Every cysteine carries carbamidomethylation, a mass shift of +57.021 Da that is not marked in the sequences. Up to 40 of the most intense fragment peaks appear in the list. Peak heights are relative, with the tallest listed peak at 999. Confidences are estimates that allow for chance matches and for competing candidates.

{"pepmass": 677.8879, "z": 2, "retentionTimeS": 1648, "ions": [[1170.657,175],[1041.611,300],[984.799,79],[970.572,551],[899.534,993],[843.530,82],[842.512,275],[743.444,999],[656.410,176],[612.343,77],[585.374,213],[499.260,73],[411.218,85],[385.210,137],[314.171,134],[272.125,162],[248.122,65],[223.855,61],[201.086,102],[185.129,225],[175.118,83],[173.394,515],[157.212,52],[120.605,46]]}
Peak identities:
  175.118 y1 +R
  585.374 y5
  656.410 y6 +A
  743.444 y7 +S
  842.512 y8 +V
  899.534 y9 +G
  970.572 y10 +A
  1041.611 y11 +A
  1170.657 y12 +E
  185.129 b2 +IA
  314.171 b3 +E
  385.210 b4 +A
  612.343 b7 +AGV
  201.086 AE internal
  272.125 AEA internal
Plausible peptides:
* IAEAAGVSAPTIVR, 99%
Theoretical neutral mass: 1353.7616 Da
Intensity explained: 81%
Bond coverage: 9 of 13
Source protein: HTH-type transcriptional regulator RpiR (rpiR, A0A0D8FVC1)
Species: Ferrimicrobium acidiphilum
Neutral mass: 1353.761 Da
Order not shown by the fragments: I1-A2, P10-V13

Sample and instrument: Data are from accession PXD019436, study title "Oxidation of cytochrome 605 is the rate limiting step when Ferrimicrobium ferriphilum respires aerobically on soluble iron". The material is from Ferrimicrobium acidiphilum DSM 19497. Experimental condition: run type: fraction series; strain: DSM 19497; material: cells; fraction: basic reverse phase fraction 09. Digestion was done with trypsin. The measurements used Orbitrap Fusion as the mass spectrometer and HCD for fragmentation.